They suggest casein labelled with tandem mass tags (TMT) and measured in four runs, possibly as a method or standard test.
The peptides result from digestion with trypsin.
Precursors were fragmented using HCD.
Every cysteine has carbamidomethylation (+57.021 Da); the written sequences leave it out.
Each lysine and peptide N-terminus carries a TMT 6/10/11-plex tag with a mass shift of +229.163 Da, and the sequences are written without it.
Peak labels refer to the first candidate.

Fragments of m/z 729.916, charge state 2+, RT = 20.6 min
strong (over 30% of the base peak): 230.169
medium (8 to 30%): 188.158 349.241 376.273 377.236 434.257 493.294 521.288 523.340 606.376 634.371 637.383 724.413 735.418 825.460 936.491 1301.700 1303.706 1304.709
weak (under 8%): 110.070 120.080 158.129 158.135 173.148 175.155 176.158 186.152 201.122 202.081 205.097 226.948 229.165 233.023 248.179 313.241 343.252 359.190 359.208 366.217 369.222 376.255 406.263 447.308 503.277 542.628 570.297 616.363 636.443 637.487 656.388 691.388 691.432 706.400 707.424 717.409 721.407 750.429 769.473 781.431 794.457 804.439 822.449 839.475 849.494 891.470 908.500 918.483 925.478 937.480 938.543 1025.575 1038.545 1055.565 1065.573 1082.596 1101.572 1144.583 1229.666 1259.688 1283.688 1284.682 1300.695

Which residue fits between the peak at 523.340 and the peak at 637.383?
The residue matching the gap of 114.043 is asparagine (N), residue mass 114.043.

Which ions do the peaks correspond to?
m/z 120.080: immonium F
m/z 201.122: int(SL)
m/z 202.081: int(SN)
m/z 230.169: tag ion
m/z 349.241: a1+
m/z 359.190: int(GSLT)
m/z 376.273: y1+
m/z 377.236: b1+
m/z 406.263: a2+
m/z 434.257: b2+
m/z 493.294: a3+
m/z 503.277: b3-H2O+
m/z 521.288: b3+
m/z 523.340: y2+
m/z 606.376: a4+
m/z 616.363: b4-H2O+
m/z 634.371: b4+
m/z 637.383: y3+
m/z 706.400: y4-H2O+
m/z 707.424: a5+
m/z 717.409: b5-H2O+
m/z 721.407: precursor-NH3++
m/z 724.413: y4+
m/z 735.418: b5+
m/z 794.457: a6+
m/z 804.439: b6-H2O+
m/z 822.449: b6+
m/z 825.460: y5+
m/z 908.500: a7+
m/z 918.483: b7-H2O+
m/z 936.491: b7+
m/z 938.543: y6+
m/z 1025.575: y7+
m/z 1065.573: y8-NH3+
m/z 1082.596: y8+

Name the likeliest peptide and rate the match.
FGSLTSNFK
Confidence in the match: 99%
Close rivals: nothing close

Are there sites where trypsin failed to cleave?
No, none.

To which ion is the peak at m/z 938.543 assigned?
Assignment for m/z 938.543: y6+, i.e. the last 6 residues (LTSNFK), charge 1+.